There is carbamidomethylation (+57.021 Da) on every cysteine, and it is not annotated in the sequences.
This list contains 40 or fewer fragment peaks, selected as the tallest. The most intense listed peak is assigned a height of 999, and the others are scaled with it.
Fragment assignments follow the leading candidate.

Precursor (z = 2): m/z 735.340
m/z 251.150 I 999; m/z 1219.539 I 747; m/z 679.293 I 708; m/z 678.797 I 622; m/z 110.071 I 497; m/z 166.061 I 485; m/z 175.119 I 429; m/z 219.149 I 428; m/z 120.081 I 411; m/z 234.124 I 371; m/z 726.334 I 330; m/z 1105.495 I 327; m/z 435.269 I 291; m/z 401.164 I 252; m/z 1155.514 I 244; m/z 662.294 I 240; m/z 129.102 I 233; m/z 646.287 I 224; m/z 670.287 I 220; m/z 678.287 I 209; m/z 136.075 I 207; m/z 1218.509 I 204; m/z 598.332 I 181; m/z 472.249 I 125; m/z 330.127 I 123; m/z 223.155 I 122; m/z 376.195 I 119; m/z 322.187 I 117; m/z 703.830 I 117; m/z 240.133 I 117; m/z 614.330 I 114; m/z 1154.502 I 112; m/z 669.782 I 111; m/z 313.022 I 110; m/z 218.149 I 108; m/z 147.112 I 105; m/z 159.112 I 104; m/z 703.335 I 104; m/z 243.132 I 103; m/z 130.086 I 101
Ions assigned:
m/z 251.150: b2
m/z 1219.539: y10
m/z 679.293: y11^2+ M+1
m/z 678.797: y11^2+
m/z 110.071: Imm-H
m/z 175.119: y1
m/z 120.081: Imm-F
m/z 726.334: p-H2O^2+
m/z 1105.495: y9
m/z 435.269: y3
m/z 670.287: y11-NH3^2+
m/z 136.075: Imm-Y
m/z 598.332: y4
m/z 223.155: a2
m/z 322.187: y2
Leading candidate: IHNGESM(ox)SYLFR
Match confidence: fairly high
Modifications: oxidation on M7; Calculated monoisotopic mass: 1468.6769 Da; Protein match: Phosphoribosyl pyrophosphate synthase-associated protein 2 (PRPSAP2, O60256); Taxon: Homo sapiens; Neutral mass: 1468.665 Da

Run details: The origin of the sample is Homo sapiens. Digestion: trypsin. The technique used to fragment the peptides was HCD.